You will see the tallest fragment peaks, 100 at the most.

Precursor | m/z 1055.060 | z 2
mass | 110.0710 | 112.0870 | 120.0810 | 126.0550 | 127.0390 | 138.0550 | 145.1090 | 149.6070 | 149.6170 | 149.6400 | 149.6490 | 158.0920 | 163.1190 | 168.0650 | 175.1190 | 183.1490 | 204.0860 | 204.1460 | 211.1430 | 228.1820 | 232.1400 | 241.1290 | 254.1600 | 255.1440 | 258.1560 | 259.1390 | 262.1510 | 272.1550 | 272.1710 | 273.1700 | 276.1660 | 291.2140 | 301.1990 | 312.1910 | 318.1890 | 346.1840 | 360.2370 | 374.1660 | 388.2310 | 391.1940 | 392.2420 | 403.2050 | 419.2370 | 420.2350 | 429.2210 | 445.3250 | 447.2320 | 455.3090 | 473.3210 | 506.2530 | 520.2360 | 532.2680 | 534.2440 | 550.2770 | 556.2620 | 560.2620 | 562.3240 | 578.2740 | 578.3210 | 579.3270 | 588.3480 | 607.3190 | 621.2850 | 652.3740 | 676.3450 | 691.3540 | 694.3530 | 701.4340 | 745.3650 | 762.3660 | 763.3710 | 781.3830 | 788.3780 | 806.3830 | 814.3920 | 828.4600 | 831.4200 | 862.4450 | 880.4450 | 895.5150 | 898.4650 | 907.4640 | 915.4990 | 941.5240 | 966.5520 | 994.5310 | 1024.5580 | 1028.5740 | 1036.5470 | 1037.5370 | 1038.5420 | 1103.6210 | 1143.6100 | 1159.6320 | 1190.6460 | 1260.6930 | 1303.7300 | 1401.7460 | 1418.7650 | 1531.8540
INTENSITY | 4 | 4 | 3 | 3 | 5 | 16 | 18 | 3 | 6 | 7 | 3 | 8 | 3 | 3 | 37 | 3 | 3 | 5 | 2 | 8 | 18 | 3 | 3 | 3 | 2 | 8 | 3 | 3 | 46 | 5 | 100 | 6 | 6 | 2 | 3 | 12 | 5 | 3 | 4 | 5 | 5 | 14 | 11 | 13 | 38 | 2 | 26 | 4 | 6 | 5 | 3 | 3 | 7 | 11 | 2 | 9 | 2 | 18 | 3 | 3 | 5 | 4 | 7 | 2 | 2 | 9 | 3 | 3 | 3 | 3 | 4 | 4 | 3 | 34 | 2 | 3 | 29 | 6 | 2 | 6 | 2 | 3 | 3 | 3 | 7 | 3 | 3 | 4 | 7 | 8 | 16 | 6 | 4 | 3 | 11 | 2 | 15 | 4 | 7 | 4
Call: (itraq4)-SNTMLDISK(itraq4)PITEDTR
Certainty: 99%
Lower-ranked matches: -
Molecular formula: C83[13C]6H153N23[15N]2O31S; Share of listed intensity explained: 61%; Backbone bonds with an ion: 14 of 15; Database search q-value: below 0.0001; Protein's organism: Mus musculus; Precursor neutral mass: 2108.105 Da; Order taken from the database: P10-I11
Ion assignments:
immonium R-NH3: 112.0870
whole tag: 145.1090
y_1-NH3: 158.0920
y_1: 175.1190
int PI-CO: 183.1490
a_1: 204.1460
int PI: 211.1430
b_1: 232.1400
y_2-H2O: 258.1560
y_2-NH3: 259.1390
y_2: 276.1660
int PIT: 312.1910
a_2: 318.1890
b_2: 346.1840
int SK(itraq4): 360.2370
y_3-NH3: 374.1660
y_3: 391.1940
a_3: 419.2370
b_3-H2O: 429.2210
b_3: 447.2320
int ISK(itraq4)-H2O: 455.3090
int ISK(itraq4): 473.3210
y_4: 520.2360
a_4: 550.2770
int PITED: 556.2620
b_4-H2O: 560.2620
b_4: 578.2740
int DISK(itraq4): 588.3480
y_5: 621.2850
y_10(2+): 652.3740
b_5: 691.3540
b_6-H2O: 788.3780
b_6: 806.3830
y_7-NH3: 814.3920
y_7: 831.4200
y_8: 1103.6210
y_9: 1190.6460
b_9-H2O: 1260.6930
y_10: 1303.7300
y_11-NH3: 1401.7460
y_11: 1418.7650
y_12: 1531.8540

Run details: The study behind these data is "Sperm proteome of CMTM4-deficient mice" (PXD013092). The sample under study is from Mus musculus. The sample: material: sperm; itraq mix: Cmtm4 knockout and wild type. Proteins were cut into peptides with trypsin. The peptides were measured on Q Exactive.